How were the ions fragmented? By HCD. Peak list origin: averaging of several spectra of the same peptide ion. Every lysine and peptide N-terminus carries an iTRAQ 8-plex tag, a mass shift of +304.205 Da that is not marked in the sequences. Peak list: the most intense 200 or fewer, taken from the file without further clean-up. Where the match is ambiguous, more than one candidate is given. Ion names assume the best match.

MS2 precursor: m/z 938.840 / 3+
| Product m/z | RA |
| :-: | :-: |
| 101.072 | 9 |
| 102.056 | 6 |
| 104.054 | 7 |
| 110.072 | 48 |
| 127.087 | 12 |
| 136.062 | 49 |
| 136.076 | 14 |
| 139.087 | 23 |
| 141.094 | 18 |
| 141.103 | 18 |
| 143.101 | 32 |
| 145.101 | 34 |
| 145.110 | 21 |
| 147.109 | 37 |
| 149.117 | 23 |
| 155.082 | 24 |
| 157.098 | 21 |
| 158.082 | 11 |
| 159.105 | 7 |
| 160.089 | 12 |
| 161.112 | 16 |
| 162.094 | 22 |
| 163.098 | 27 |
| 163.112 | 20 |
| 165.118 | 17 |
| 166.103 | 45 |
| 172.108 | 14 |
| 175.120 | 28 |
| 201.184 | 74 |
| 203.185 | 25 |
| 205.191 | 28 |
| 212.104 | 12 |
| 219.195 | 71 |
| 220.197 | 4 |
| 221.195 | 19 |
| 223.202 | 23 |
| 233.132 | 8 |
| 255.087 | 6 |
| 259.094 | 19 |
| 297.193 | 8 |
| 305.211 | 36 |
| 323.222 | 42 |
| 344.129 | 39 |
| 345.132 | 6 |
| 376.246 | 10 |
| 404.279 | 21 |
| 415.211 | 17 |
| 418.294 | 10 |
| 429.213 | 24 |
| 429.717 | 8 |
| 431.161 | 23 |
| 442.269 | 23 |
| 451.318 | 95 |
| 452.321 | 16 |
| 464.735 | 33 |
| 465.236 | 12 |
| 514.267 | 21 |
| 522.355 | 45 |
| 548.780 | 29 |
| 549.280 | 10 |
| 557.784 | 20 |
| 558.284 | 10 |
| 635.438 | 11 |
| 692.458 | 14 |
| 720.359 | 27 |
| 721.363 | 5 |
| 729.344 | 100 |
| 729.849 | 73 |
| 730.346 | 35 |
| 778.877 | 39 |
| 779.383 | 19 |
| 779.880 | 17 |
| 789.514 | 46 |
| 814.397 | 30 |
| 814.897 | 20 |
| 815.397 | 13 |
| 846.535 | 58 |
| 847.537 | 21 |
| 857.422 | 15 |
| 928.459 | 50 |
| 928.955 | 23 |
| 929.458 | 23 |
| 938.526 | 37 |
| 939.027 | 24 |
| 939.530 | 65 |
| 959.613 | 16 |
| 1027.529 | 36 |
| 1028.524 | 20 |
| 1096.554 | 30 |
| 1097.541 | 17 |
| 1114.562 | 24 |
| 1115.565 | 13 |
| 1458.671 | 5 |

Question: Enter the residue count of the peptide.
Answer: 21 residues long.

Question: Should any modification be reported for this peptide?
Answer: None.

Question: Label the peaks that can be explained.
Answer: imm. M = 104.054 | imm. H = 110.072 | int. GP-28 = 127.087 | imm. Y = 136.076 | int. GP = 155.082 | int. GPG = 212.104 | tag ion = 305.211 | int. PMD = 344.129 | int. PMD M+1 = 345.132 | b4^2 = 429.213 | b4^2 M+1 = 429.717 | int. SPMD = 431.161 | b1 = 442.269 | y1 = 451.318 | y1 M+1 = 452.321 | b5^2 = 464.735 | b5^2 M+1 = 465.236 | b6^2 = 514.267 | y2 = 522.355 | b7-18^2 = 548.780 | b7-18^2 M+1 = 549.280 | b7^2 = 557.784 | b7^2 M+1 = 558.284 | y3 = 635.438 | y4 = 692.458 | b3 = 720.359 | b3 M+1 = 721.363 | b10^2 = 729.344 | b10^2 M+1 = 729.849 | b10^2 M+2 = 730.346 | b11^2 = 778.877 | b11^2 M+1 = 779.383 | b11^2 M+2 = 779.880 | y5 = 789.514 | b12^2 = 814.397 | b12^2 M+1 = 814.897 | b12^2 M+2 = 815.397 | y6 = 846.535 | y6 M+1 = 847.537 | b4 = 857.422 | b5 = 928.459 | b5 M+1 = 929.458 | y7 = 959.613 | b6 = 1027.529 | b6 M+1 = 1028.524 | b7-18 = 1096.554 | b7-18 M+1 = 1097.541 | b7 = 1114.562 | b7 M+1 = 1115.565

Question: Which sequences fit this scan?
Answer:
* HYDHAVSPMDVALDIGPGLAK (prob. 99%)